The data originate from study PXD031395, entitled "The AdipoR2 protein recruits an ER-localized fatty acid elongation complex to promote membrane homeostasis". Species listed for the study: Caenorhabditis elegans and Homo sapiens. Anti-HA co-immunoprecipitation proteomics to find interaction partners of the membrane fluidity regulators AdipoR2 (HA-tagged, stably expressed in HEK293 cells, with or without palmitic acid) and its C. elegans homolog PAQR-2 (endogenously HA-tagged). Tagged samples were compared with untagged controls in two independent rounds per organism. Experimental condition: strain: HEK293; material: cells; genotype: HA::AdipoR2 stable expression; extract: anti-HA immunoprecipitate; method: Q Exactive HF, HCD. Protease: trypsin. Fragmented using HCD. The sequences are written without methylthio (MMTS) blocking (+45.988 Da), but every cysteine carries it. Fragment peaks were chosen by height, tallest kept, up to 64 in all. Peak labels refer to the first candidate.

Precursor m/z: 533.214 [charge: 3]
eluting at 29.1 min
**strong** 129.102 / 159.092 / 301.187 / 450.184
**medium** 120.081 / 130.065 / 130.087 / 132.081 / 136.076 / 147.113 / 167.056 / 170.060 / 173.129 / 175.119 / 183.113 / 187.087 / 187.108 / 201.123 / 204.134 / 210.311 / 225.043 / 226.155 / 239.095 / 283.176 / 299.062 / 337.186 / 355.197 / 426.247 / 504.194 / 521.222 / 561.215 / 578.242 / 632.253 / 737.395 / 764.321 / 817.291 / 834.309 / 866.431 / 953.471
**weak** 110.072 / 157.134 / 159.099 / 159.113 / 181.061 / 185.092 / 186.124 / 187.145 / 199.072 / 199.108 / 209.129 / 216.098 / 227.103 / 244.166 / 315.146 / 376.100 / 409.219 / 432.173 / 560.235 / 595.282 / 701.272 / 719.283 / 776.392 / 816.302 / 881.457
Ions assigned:
147.113 y1+ +K
204.134 y2+ +G
301.187 y3+ +P
450.184 y4+ +C
578.242 y5+ +Q
764.321 y6+ +W
226.155 b2+ +KP
355.197 b3+ +E
504.194 b4+ +C
632.253 b5+ +Q
719.283 b6+ +S
834.309 b7+ +D
129.102 y1-H2O+
130.087 y1-NH3+
186.124 y2-H2O+
187.108 y2-NH3+
283.176 y3-H2O+
432.173 y4-H2O+
561.215 y5-NH3+
209.129 b2-NH3+
337.186 b3-H2O+
701.272 b6-H2O+
816.302 b7-H2O+
817.291 b7-NH3+
199.108 PE-CO internal
216.098 QS internal
227.103 PE internal
315.146 WQ internal
376.100 PEC internal
159.092 immonium W
First choice: KPECQSDWQCPGK
Certainty: 99%
Close rivals: -
Mods: only the fixed ones; Monoisotopic mass: 1596.6193 Da; Bond coverage: 11 of 12; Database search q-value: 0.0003; Protein match: Antileukoproteinase (SLPI, P03973); Neutral mass: 1596.620 Da